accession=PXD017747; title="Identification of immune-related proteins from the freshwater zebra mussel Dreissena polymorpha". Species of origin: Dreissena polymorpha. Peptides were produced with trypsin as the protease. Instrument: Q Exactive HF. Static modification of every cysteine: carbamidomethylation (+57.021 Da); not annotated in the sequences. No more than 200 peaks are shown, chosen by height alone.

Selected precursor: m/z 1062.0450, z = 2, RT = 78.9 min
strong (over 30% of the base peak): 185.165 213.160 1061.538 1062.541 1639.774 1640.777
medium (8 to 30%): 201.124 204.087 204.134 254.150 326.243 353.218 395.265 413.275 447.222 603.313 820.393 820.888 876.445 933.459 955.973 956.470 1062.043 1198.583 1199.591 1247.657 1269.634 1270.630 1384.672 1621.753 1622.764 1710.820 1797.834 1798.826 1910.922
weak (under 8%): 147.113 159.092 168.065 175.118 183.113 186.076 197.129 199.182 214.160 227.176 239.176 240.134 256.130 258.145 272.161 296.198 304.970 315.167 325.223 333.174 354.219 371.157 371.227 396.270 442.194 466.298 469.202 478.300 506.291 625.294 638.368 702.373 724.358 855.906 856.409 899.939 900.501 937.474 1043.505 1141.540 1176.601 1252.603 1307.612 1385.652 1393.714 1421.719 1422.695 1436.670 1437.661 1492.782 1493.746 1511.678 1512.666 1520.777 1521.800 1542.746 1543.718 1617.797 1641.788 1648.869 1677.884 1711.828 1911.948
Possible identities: {"VIISAPSADAPMFVVGVNEGK plus a sodium ion in place of a proton (+21.982 Da), site not determined": 0.90}
From protein: Glyceraldehyde-3-phosphate dehydrogenase (DPMN_123012, A0A9D4GTI0)
Protein positions: 119-139
Species: Dreissena polymorpha
What each peak is: 147.113: y1+ | 204.134: y2+ | 333.174: y3+ | 447.222: y4+ | 603.313: y6+ | 702.373: y7+ | 1176.601: y11+ | 1247.657: y12+ | 1384.672: y13+ | 1542.746: y15+ | 1639.774: y16+ | 820.393: y16++ | 1710.820: y17+ | 855.906: y17++ | 1797.834: y18+ | 1910.922: y19+ | 955.973: y19++ | 213.160: b2+ | 326.243: b3+ | 413.275: b4+ | 876.445: b9+ | 1421.719: b14+ | 1520.777: b15+ | 315.167: y3-H2O+ | 1621.753: y16-H2O+ | 395.265: b4-H2O+ | 466.298: b5-H2O+ | 185.165: a2+ | 1393.714: a14+ | 1492.782: a15+ | 1062.043: precursor++ | 183.113: IS-H2O internal | 199.182: II-CO internal | 201.124: IS internal | 227.176: II internal | 254.150: ISA-H2O internal | 256.130: SAP internal | 272.161: ISA internal | 214.160: b2+ iso1 | 396.270: b4-H2O+ iso1 | 820.888: y16++ iso1 | 856.409: y17++ iso1 | 956.470: y19++ iso1 | 1622.764: y16-H2O+ iso1 | 1640.777: y16+ iso1 | 1641.788: y16+ iso2 | 1711.828: y17+ iso1 | 1798.826: y18+ iso1